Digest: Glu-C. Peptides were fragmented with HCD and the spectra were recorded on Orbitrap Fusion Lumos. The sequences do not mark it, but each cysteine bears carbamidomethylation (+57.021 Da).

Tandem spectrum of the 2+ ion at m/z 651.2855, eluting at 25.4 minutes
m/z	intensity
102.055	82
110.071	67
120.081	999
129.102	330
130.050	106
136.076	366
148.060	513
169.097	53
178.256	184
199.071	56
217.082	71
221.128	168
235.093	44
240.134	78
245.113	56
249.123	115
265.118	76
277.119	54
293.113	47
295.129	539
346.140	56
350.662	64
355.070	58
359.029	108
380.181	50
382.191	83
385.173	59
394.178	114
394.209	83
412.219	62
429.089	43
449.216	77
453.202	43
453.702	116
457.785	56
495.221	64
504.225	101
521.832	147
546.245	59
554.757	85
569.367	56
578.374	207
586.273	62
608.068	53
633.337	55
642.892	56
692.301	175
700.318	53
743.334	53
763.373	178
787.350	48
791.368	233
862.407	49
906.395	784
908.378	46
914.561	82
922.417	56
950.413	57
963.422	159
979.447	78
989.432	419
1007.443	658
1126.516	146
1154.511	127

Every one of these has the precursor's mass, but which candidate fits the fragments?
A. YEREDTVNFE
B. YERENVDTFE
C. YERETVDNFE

Choose B, YERENVDTFE.

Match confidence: 99%
Peak identities: 148.060 y1+; 295.129 y2+; 293.113 b2+; 449.216 b3+; 692.301 b5+; 791.368 b6+; 906.395 b7+; 453.702 b7++; 1007.443 b8+; 504.225 b8++; 1154.511 b9+; 130.050 y1-H2O+; 277.119 y2-H2O+; 989.432 b8-H2O+; 495.221 b8-H2O++; 265.118 a2+; 763.373 a6+; 979.447 a8+; 1126.516 a9+; 199.071 int. DT-H2O; 217.082 int. DT; 221.128 int. TF-CO; 249.123 int. TF; 102.055 imm. E; 120.081 imm. F; 136.076 imm. Y